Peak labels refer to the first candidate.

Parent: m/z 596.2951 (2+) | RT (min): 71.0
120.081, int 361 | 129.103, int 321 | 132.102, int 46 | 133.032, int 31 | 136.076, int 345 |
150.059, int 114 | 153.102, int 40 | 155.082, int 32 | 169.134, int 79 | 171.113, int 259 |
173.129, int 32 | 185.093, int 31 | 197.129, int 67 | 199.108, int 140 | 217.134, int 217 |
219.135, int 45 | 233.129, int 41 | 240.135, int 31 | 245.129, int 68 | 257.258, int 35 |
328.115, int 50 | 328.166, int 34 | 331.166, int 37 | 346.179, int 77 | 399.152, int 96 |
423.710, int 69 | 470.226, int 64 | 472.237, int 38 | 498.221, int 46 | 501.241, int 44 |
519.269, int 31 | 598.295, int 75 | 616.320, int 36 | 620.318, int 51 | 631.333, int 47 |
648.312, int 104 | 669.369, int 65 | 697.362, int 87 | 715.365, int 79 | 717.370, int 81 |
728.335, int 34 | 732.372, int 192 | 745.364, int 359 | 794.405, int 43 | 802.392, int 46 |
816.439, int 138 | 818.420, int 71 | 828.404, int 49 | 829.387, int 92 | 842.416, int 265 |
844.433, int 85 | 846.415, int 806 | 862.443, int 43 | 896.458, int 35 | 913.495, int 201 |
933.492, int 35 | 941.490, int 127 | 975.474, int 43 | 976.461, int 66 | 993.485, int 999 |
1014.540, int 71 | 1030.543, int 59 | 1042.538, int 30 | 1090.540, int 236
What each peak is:
immonium F: 120.081
y1: 150.059
internal PV-CO: 169.134
a2: 171.113
internal PV: 197.129
b2: 199.108
internal PF-CO: 217.134
internal PF: 245.129
b3-H2O: 328.166
b3: 346.179
b7^2: 423.710
b8^2: 472.237
internal NTRE: 501.241
internal FNTR: 519.269
internal PFNTR: 616.320
b6: 717.370
y6: 732.372
internal PFNTRE: 745.364
a7: 818.420
b7-H2O: 828.404
b7-NH3: 829.387
b7: 846.415
y8-H2O: 975.474
y8-NH3: 976.461
y8: 993.485
a9: 1014.540
b9: 1042.538
y9: 1090.540
Putative peptide: TPFNTREPVM [0.99]
PTMs: none
Formula: C52H82N14O16S
Monoisotopic mass: 1190.5754 Da
Mass error: +0.2 ppm
Bond coverage: 8 of 9
From protein: HLA class II histocompatibility antigen, DM beta chain (HLA-DMB, P28068)
Location: 123-132
Protein's organism: Homo sapiens
Measured neutral mass: 1190.576 Da
Order not fixed by the main ion series: T5-R6

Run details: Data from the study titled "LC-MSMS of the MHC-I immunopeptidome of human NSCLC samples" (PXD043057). Sample: Homo sapiens. Sample conditions: material: lung tumor tissue; clinical group: non-small cell lung carcinoma; extract: MHC class I immunoprecipitation (W6/32), eluted peptides. Protease: none. MS instrument: orbitrap.